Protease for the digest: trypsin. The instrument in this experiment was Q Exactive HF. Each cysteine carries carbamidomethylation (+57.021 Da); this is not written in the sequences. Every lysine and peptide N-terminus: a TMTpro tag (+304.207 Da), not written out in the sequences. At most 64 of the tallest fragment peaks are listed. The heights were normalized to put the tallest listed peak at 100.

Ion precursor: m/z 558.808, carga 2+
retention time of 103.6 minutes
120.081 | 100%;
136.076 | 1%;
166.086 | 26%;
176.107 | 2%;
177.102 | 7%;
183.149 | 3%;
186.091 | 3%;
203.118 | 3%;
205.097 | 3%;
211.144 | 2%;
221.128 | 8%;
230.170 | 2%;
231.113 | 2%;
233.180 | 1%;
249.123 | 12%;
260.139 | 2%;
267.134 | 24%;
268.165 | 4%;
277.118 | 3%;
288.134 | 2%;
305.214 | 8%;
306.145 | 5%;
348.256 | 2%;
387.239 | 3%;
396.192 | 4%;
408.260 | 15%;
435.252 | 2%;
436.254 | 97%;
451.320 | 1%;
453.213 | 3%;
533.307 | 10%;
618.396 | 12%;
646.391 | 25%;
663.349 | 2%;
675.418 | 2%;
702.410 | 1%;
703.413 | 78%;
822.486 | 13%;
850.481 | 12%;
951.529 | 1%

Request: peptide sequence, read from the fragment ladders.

Given a precursor m/z of 558.808 and a charge of 2+, the neutral mass equals 1115.601 Da.

Starting from a proton (1.007), the b series reads from the N-terminus:
b1 436.254: +435.247 = M with the terminal +304.21
b2 533.307: +97.053 = P
b3 646.391: +113.084 = L/I
b4 703.413: +57.022 = G
b5 850.481: +147.068 = F
b6 951.529: +101.048 = T
The gap from the last b ion to the whole peptide (MH+, less water) is 147.07, which corresponds to F

Record: peptide MPLGFTF, matched; mass 1115.601 Da, calculated. Caveat: nothing in these steps tells L from I.

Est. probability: 0.99
Interpreted peaks:
* 166.086 = y1
* 267.134 = y2
* 436.254 = b1
* 533.307 = b2
* 646.391 = b3
* 703.413 = b4
* 850.481 = b5
* 951.529 = b6
* 249.123 = y2-H2O
* 396.192 = y3-H2O
* 453.213 = y4-H2O
* 663.349 = y6-H2O
* 408.260 = a1
* 618.396 = a3
* 675.418 = a4
* 822.486 = a5
* 177.102 = GF-CO internal
* 183.149 = PL-CO internal
* 205.097 = GF internal
* 211.144 = PL internal
* 268.165 = PLG internal
* 288.134 = GFT-H2O internal
* 306.145 = GFT internal
* 120.081 = imm. F
* 305.214 = cleaved tag